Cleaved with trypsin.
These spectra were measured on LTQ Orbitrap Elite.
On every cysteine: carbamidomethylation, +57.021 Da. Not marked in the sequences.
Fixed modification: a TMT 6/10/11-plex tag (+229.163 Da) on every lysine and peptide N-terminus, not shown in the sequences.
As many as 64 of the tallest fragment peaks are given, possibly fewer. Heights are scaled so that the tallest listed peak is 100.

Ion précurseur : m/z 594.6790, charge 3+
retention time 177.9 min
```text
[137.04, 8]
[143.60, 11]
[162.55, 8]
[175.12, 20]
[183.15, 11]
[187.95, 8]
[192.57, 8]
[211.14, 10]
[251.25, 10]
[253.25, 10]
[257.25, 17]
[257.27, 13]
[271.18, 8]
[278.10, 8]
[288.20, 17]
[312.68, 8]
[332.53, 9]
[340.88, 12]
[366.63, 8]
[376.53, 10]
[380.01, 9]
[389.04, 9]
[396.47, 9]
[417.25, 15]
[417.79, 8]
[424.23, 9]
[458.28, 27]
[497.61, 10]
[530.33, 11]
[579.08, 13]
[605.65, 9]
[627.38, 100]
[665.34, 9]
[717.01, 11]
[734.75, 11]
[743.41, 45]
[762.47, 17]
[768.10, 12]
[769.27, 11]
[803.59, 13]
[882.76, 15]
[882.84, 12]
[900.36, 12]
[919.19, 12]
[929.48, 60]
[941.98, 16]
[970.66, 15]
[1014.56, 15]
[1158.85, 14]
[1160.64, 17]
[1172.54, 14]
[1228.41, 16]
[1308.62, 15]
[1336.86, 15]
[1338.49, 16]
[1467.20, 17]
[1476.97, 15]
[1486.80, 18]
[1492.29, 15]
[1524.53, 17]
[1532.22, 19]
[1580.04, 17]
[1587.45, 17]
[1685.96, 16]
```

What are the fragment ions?
175.12 y(1) | 288.20 y(2) | 417.25 y(3) | 530.33 y(4) | 627.38 y(5) | 458.28 b(2) | 743.41 b(5) | 929.48 b(7) | 271.18 y(2)-NH3

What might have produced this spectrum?
IDLGDEGLIPLEIR
Estimated confidence: 99%

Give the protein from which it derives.
Selenium-binding protein 1 (MGAL_10B044391, A0A8B6CLA2), residues 253 to 266.

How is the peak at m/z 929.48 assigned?
It is b(7) at m/z 929.48: the first 7 residues (IDLGDEG), charge 1+.

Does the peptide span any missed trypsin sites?
No site was missed.